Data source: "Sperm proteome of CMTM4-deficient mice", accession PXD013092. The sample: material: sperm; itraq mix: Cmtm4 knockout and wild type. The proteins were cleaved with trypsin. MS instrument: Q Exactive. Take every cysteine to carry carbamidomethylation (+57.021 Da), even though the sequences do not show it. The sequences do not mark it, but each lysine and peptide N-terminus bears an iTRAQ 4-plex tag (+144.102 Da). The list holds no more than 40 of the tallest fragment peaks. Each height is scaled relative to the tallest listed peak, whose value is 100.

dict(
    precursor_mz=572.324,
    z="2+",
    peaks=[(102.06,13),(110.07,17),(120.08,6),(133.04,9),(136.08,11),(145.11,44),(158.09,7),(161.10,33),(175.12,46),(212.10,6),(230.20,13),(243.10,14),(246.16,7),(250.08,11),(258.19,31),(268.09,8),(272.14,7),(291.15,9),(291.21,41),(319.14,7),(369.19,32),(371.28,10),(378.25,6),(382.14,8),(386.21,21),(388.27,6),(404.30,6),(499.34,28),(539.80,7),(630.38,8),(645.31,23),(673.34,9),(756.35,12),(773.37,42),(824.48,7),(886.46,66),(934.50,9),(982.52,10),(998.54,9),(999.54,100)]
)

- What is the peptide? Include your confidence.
  #1 LIQMQPNR (prob. 99%)

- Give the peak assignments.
  145.11 whole tag | 158.09 y1-NH3 | 175.12 y1 | 212.10 int PN | 230.20 a1 | 258.19 b1 | 272.14 y2-NH3 | 369.19 y3-NH3 | 371.28 b2 | 386.21 y3 | 499.34 b3 | 630.38 b4 | 645.31 y5 | 756.35 y6-NH3 | 773.37 y6 | 886.46 y7

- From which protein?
  Testis-expressed protein 10 (Tex10, Q3URQ0), residues 488 to 495.

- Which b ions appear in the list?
  b1, b2, b3 and b4.

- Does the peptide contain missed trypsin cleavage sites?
  None were missed.

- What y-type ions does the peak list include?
  y1, y3, y5, y6 and y7.